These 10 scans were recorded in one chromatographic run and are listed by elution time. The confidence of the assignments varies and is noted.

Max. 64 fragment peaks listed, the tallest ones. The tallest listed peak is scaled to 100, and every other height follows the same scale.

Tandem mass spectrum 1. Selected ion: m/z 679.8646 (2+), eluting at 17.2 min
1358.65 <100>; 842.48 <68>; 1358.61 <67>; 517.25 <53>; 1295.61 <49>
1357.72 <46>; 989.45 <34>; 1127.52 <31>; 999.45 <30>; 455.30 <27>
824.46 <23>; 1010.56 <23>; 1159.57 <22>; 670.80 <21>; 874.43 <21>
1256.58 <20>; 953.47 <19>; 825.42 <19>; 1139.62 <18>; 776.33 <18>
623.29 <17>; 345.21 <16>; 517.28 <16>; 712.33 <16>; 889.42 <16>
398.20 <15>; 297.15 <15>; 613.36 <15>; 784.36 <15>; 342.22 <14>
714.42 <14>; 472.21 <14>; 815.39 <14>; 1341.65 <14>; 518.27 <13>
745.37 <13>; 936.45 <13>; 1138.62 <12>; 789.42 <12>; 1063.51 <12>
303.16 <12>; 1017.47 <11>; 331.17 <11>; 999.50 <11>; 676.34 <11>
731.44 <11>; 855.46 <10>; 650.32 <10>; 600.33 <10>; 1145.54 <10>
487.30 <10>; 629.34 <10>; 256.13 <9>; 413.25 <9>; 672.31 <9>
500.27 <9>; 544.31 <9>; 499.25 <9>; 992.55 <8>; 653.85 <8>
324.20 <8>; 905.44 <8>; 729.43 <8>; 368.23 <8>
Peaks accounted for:
m/z 517.25: y5+
m/z 342.22: b4+
m/z 455.30: b5+
m/z 613.36: b7+
m/z 714.42: b8+
m/z 842.48: b9+
m/z 1010.56: b11+
m/z 1138.62: b12+
m/z 499.25: y5-H2O+
m/z 815.39: y8-H2O+
m/z 999.50: y10-H2O+
m/z 324.20: b4-H2O+
m/z 824.46: b9-H2O+
m/z 992.55: b11-H2O+
m/z 398.20: internal TQPA
Assignment: GGKVIASTQPAQTT
Estimated confidence: 99%

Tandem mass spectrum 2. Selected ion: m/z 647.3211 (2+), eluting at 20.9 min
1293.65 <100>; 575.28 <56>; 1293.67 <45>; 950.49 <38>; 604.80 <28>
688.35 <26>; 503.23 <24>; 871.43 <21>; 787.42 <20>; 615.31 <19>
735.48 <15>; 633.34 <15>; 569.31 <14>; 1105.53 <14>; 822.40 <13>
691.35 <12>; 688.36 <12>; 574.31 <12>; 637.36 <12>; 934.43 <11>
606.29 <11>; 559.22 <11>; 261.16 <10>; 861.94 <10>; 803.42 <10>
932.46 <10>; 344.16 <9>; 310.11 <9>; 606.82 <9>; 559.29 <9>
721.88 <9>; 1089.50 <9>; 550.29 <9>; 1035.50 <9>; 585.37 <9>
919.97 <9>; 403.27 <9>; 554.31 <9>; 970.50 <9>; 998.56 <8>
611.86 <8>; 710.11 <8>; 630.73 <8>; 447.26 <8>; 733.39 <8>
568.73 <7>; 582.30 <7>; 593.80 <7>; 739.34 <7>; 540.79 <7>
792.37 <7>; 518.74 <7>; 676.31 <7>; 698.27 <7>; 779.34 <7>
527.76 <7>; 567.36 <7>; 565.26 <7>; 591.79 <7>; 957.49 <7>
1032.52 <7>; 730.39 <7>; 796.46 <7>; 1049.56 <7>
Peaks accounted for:
m/z 261.16: y2+
m/z 575.28: y6+
m/z 688.36: y7+
m/z 950.49: y9+
m/z 344.16: b3+
m/z 606.29: b5+
m/z 1293.65: prec+
Assignment: (carb)-DGKYVLAGEGNK
Estimated confidence: 25%
Competing matches: DGK(carb)YVLAGEGNK (prob. 10%)

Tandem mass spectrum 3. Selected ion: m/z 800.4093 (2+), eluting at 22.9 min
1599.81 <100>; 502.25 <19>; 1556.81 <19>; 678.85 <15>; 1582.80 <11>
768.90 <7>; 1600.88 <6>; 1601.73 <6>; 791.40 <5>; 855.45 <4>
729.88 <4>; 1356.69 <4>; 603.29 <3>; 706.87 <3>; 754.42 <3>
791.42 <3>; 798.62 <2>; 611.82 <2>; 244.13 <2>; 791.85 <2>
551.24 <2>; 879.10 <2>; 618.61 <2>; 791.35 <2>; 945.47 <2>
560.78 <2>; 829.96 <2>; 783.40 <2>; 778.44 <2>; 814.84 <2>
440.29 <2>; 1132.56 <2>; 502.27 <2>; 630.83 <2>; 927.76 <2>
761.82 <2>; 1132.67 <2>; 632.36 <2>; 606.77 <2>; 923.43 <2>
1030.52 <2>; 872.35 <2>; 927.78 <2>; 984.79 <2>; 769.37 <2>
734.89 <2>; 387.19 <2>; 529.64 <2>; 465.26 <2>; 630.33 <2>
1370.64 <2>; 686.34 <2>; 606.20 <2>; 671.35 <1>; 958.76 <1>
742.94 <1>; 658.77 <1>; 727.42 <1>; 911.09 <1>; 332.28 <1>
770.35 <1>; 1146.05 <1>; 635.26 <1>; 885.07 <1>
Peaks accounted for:
m/z 502.25: y4+
m/z 603.29: y5+
m/z 945.47: y8+
m/z 630.33: y11++
m/z 1356.69: y12+
m/z 678.85: y12++
m/z 244.13: b2+
m/z 387.19: y3-H2O+
m/z 791.42: prec-H2O++
m/z 1599.81: prec+
m/z 630.83: y11++ isotope
Assignment: (carb)-VTPKGETQLTPEEK
Estimated confidence: 35%

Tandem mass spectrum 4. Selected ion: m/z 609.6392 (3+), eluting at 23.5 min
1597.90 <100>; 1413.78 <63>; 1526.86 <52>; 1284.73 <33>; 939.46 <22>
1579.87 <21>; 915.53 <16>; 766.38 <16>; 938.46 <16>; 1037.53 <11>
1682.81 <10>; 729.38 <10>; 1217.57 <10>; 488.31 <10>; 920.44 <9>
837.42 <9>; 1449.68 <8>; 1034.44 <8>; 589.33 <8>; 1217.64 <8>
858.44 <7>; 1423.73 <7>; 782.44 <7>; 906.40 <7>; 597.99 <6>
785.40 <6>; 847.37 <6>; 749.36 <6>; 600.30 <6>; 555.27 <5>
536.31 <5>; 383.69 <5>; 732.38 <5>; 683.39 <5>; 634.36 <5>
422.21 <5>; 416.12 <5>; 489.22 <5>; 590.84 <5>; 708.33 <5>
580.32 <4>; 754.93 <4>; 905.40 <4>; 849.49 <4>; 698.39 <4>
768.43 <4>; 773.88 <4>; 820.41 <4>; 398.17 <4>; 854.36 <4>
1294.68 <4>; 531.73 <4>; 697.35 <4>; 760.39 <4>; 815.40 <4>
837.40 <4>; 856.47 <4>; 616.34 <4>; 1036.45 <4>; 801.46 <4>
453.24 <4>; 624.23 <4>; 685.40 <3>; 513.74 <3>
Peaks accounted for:
m/z 580.32: y4+
m/z 766.38: y6+
m/z 383.69: y6++
m/z 837.42: y7+
m/z 938.46: y8+
m/z 1037.53: y9+
m/z 1294.68: y12+
m/z 785.40: y14++
m/z 749.36: y6-NH3+
Assignment: EQFQSGLVTAGERYNK
Estimated confidence: 90%

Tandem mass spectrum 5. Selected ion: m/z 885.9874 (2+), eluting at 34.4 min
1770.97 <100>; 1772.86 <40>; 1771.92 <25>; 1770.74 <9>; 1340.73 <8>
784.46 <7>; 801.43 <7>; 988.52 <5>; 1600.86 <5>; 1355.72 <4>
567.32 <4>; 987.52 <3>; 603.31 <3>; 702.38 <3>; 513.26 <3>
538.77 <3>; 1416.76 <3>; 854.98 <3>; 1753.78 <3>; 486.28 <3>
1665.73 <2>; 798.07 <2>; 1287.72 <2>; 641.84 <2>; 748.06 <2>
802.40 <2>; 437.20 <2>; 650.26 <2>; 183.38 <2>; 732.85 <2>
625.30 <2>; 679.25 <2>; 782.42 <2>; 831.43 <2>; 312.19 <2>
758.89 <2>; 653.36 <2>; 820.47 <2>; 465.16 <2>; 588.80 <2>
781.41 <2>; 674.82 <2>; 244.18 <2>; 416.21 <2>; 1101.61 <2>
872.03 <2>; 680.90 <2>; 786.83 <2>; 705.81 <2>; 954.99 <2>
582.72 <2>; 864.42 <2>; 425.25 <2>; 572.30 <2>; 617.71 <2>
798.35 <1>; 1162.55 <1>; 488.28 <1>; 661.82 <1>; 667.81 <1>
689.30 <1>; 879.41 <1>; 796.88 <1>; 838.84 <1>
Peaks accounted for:
m/z 488.28: y5+
m/z 603.31: y6+
m/z 702.38: y7+
m/z 801.43: y8+
m/z 987.52: y9+
m/z 1600.86: y15+
m/z 572.30: b6+
m/z 784.46: b8+
m/z 1340.73: b13+
m/z 653.36: b7-H2O+
m/z 1770.97: prec+
Assignment: GIGKESVIWVVDGGNIK
Estimated confidence: 85%

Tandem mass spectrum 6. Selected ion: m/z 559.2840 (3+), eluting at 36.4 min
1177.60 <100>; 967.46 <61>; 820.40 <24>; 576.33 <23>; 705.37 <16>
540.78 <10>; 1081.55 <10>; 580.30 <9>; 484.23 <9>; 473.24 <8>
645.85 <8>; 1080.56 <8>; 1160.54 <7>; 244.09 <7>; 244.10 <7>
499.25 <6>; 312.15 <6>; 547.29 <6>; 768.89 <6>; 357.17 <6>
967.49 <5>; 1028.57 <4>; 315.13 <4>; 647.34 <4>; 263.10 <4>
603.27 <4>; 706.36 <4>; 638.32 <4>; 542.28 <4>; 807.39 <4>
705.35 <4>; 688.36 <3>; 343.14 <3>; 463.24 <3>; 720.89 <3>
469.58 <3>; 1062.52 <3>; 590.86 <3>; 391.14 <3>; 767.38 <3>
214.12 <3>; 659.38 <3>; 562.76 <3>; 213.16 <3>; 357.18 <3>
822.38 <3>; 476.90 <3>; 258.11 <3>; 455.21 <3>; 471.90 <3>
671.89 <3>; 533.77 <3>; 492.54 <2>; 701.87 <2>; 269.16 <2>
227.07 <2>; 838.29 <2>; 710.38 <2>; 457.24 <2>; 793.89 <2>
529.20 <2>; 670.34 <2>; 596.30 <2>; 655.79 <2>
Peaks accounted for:
m/z 463.24: y3+
m/z 576.33: y4+
m/z 705.37: y5+
m/z 820.40: y6+
m/z 967.46: y7+
m/z 484.23: y7++
m/z 1080.56: y8+
m/z 540.78: y8++
m/z 1177.60: y9+
m/z 645.85: y10++
m/z 767.38: y12++
m/z 258.11: b3+
m/z 499.25: b5+
m/z 596.30: b6+
m/z 1062.52: y8-H2O+
m/z 580.30: y9-H2O++
m/z 793.89: y13-H2O++
m/z 263.10: internal FD
m/z 315.13: internal ADQ
m/z 357.17: internal DQL
m/z 473.24: internal PLFD
Assignment: AADQLPLFDELC(cam)KR
Estimated confidence: 99%

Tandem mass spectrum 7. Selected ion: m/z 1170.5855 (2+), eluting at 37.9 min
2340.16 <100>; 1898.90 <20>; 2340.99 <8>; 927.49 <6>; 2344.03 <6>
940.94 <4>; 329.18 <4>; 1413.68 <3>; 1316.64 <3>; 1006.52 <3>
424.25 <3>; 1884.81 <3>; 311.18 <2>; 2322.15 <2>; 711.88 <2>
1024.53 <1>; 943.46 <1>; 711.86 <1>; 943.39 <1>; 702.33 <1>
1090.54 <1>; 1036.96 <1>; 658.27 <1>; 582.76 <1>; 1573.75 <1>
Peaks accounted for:
m/z 927.49: y8+
m/z 1090.54: y9+
m/z 1316.64: y11+
m/z 1573.75: y13+
m/z 1898.90: y16+
m/z 329.18: b3+
m/z 1024.53: b9+
m/z 1413.68: b12+
m/z 940.94: y16-H2O++
m/z 424.25: b4-H2O+
m/z 2340.16: prec+
Assignment: INTIPVEEQPEYPGNLELER
Estimated confidence: 90%

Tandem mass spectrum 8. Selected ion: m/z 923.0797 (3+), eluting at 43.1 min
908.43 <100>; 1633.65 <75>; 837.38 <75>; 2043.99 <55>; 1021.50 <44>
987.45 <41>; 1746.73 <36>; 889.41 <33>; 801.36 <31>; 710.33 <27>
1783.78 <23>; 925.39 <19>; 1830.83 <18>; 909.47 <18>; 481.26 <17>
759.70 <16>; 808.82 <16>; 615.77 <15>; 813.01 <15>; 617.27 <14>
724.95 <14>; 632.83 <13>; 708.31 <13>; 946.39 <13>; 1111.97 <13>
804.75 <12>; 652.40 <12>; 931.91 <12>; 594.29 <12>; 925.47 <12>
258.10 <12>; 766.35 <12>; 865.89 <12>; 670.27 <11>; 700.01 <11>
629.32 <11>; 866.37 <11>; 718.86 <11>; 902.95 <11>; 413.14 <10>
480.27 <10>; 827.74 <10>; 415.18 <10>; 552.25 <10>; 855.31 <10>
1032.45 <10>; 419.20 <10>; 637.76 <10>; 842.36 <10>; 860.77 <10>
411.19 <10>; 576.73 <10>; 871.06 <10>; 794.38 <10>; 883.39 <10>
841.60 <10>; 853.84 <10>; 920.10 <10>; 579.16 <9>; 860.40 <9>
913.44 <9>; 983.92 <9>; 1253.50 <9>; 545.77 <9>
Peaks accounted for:
m/z 480.27: y4+
m/z 594.29: y5+
m/z 837.38: y7+
m/z 419.20: y7++
m/z 908.43: y8+
m/z 1021.50: y9+
m/z 801.36: b8+
m/z 987.45: b9+
m/z 1633.65: b14+
m/z 1746.73: b15+
m/z 670.27: b7-H2O+
Assignment: SPSTADEIWNEC(cam)NELLAQDNFSAR
Estimated confidence: 90%

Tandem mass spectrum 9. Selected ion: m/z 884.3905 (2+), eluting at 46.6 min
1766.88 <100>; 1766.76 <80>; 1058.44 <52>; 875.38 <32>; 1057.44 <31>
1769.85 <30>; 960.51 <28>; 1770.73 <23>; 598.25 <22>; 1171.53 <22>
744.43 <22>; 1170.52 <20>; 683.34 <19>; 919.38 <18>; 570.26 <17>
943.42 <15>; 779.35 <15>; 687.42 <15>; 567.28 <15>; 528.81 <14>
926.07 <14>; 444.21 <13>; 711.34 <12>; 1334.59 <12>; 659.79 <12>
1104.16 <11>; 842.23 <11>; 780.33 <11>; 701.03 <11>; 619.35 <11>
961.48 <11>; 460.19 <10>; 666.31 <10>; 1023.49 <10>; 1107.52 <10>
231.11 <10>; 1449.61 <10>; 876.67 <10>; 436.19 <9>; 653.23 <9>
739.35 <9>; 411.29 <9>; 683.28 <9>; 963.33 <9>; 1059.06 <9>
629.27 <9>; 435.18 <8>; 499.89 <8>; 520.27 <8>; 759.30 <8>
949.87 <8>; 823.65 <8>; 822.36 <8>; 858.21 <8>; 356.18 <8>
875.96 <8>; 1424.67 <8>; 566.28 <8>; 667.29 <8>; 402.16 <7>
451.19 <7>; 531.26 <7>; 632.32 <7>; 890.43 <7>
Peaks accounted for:
m/z 632.32: y5+
m/z 779.35: y6+
m/z 1057.44: y8+
m/z 1170.52: y9+
m/z 667.29: y10++
m/z 435.18: b4+
m/z 598.25: b5+
m/z 711.34: b6+
m/z 231.11: b2-H2O+
m/z 570.26: a5+
m/z 683.34: a6+
m/z 875.38: prec-H2O++
m/z 1171.53: y9+ isotope
Assignment: FTADYIDYM(ox)AEWAR
Estimated confidence: 55%

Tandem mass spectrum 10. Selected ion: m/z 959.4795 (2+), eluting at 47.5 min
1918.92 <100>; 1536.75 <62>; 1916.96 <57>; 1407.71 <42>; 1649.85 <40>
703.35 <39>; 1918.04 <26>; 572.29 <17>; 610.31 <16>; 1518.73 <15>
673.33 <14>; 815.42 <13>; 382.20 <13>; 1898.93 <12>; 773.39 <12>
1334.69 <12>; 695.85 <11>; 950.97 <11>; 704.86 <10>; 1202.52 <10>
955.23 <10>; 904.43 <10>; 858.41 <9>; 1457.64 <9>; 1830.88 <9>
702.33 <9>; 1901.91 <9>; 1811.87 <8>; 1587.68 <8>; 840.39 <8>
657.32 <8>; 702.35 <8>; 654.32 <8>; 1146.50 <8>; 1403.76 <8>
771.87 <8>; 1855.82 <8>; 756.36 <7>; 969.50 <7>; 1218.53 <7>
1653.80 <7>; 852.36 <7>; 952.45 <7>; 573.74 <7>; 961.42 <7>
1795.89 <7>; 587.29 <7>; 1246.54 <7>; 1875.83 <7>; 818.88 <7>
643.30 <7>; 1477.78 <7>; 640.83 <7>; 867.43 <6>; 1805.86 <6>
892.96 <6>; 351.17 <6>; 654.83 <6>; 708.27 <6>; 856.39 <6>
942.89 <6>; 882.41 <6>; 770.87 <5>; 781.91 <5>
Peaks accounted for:
m/z 382.20: y3+
m/z 610.31: y5+
m/z 1830.88: y16+
m/z 702.33: b7+
m/z 654.83: b12++
m/z 1407.71: b13+
m/z 1536.75: b14+
m/z 1649.85: b15+
m/z 695.85: b13-NH3++
m/z 1518.73: b14-H2O+
m/z 1795.89: b16-NH3+
m/z 950.97: prec-NH3++
Assignment: SDLSADINEHLIVELYS
Estimated confidence: 30%

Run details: Organisms in this study: Saccharomyces cerevisiae and Escherichia coli str. K-12 substr. W3110. The study develops a workflow to enrich newly synthesised proteins labelled by BONCAT (azidohomoalanine) using click chemistry and streptavidin affinity capture for metaproteomics. It was tested on a mixture of AHA-labelled E. coli shifted from glucose to lactose and unlabelled yeast. It was then applied to a laboratory biogas reactor community shifted from glucose to ethanol. Recorded for this sample: extract: newly synthesised protein eluate (amino acid-blocked streptavidin beads). Enzymatic digestion was performed using trypsin. What were the spectra measured on? Bruker Daltonics timsTOF series.